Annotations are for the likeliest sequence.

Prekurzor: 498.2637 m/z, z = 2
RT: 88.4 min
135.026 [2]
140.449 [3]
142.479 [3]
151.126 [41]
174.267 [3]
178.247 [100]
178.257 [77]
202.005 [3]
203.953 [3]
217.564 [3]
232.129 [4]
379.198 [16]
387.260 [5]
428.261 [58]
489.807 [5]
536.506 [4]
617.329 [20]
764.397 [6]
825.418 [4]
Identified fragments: 617.329 = b6 | 379.198 = y3 | 764.397 = b7 | 825.418 = y7 | 232.129 = y2
Suggested sequence: AVADFLFNV [90%]
PTMs: none
Monoisotopic mass: 994.5124 Da
Cleavages seen: 3 of 8
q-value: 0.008
Protein's organism: Homo sapiens
Observed mass: 994.513 Da

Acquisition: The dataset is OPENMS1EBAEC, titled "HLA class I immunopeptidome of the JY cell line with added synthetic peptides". The sample originates from Homo sapiens. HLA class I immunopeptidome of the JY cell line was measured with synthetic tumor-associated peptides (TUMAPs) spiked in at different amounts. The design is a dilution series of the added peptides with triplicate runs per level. The sample: strain: JY cell line. No protease was used to prepare these peptides. The spectra were recorded with CID fragmentation.